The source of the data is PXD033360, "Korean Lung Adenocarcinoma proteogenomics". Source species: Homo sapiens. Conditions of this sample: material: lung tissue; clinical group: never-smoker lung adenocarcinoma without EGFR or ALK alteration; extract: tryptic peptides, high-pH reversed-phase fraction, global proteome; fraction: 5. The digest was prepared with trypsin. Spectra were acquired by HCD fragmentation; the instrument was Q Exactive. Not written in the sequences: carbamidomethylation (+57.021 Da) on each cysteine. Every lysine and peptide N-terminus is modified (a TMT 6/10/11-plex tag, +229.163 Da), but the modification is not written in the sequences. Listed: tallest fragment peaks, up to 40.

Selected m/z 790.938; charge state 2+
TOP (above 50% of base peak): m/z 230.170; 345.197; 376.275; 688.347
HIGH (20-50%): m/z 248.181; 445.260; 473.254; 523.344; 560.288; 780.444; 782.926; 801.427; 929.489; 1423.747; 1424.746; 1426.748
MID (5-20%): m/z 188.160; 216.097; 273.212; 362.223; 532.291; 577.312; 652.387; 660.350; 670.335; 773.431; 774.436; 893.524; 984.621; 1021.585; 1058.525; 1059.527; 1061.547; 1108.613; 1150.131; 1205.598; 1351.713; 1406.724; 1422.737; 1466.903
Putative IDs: {"DQSQIQEFK": "99%"}
Elemental formula: C64[13C]8H115N15[15N]2O22 | Calculated monoisotopic mass: 1579.8612 Da | Cleavages seen: 8 of 8 | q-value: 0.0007 | Observed mass: 1579.861 Da | Termini: one end was not made by the enzyme | Order not shown by the fragments: none
What each peak is: {"int. QS": 216.097, "whole tag": 230.170, "b1": 345.197, "y1": 376.275, "a2": 445.260, "b2": 473.254, "y2": 523.344, "a3": 532.291, "b3": 560.288, "y3": 652.387, "a4": 660.350, "b4-H2O": 670.335, "b4": 688.347, "a5": 773.431, "y4": 780.444, "b5": 801.427, "y5": 893.524, "b6": 929.489, "y6": 1021.585, "b7": 1058.525, "y7": 1108.613, "b8": 1205.598}